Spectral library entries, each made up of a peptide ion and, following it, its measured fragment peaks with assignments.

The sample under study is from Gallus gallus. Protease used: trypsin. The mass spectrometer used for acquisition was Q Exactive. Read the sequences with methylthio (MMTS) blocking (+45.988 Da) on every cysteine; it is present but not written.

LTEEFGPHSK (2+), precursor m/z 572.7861
101.0735 : 59%
102.0539 : 35% [imm(E)]
110.0712 : 49% [imm(H)]
120.0811 : 19% [imm(F)]
129.0996 : 86%
130.0787 : 20%
136.0758 : 21%
142.1229 : 31%
147.1117 : 51% [y1]
152.1071 : 18%
159.0788 : 13%
169.1182 : 37%
172.0736 : 23%
175.1192 : 84%
183.1138 : 19%
185.1232 : 25%
187.1277 : 100%
193.0475 : 18%
195.0911 : 51%
197.1284 : 59% [b2-H2O]
200.1288 : 36%
201.1118 : 14%
203.1052 : 28%
213.1051 : 19%
215.1382 : 55% [b2]
221.0414 : 13%
226.1257 : 23%
228.1342 : 25%
231.1003 : 33%
234.1426 : 23% [y2]
242.1476 : 34%
244.1443 : 55%
255.1433 : 23%
261.1584 : 32%
286.1398 : 23%
301.1152 : 20%
309.1381 : 13%
313.1868 : 23%
322.1818 : 20%
331.2205 : 16%
335.0928 : 19%
353.1626 : 14%
357.2113 : 24%
359.2476 : 20%
374.2342 : 14%
388.2392 : 13%
456.7147 : 17% [y8-H2O(2+)]
468.2576 : 26% [y4]
514.7966 : 14%
525.2791 : 50% [y5]
563.3190 : 16%
591.2720 : 23%
672.3469 : 63% [y6]
739.3928 : 14%
761.3647 : 15%
783.3751 : 22% [y7-H2O]
791.3847 : 14%
801.3890 : 46% [y7]
836.4415 : 41%
841.5077 : 14%
912.4157 : 24% [y8-H2O]
930.4329 : 68% [y8]
950.4899 : 14%
1031.4797 : 53% [y9]
Estimated confidence: 99%

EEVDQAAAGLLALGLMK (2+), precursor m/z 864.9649
102.0540 : 17% [a1]
104.0534 : 19% [imm(M)]
110.0718 : 39%
120.0811 : 100%
129.0948 : 45%
130.0734 : 22%
133.0684 : 20%
136.0758 : 49%
143.1054 : 12%
147.1071 : 31%
157.1268 : 41%
159.0883 : 20%
169.1167 : 10%
171.1127 : 9%
173.1115 : 14%
175.1186 : 25%
183.1331 : 16%
185.1291 : 65%
187.1300 : 20%
201.1084 : 27%
213.1075 : 22%
215.1184 : 45%
217.1361 : 12%
229.1171 : 12%
231.0941 : 45% [a2]
233.1647 : 17%
241.0873 : 31%
242.1467 : 21%
244.1015 : 50%
249.1411 : 13%
251.1212 : 9%
259.0926 : 78% [b2]
261.1388 : 23%
278.1525 : 20% [y2]
284.1774 : 17%
287.1760 : 10%
312.1585 : 19%
315.1373 : 27%
332.1961 : 35%
340.1501 : 18% [b3-H2O]
343.1617 : 20% [int VDQ]
355.2338 : 24% [int AGLL]
358.1620 : 17% [b3]
390.1445 : 12%
426.2733 : 12%
448.2606 : 43% [y4]
455.1786 : 20% [b4-H2O]
490.2147 : 9%
561.3459 : 38% [y5]
572.2180 : 10%
583.2385 : 14% [b5-H2O]
632.3820 : 43% [y6]
654.2739 : 28% [b6-H2O]
667.3851 : 12%
745.4653 : 32% [y7]
815.4051 : 29%
915.5684 : 79% [y9]
986.6060 : 58% [y10]
1057.6445 : 89% [y11]
1099.5485 : 32%
1128.6758 : 52% [y12]
1214.5792 : 43%
1285.6000 : 45%
1371.7388 : 38%
Estimated confidence: 99%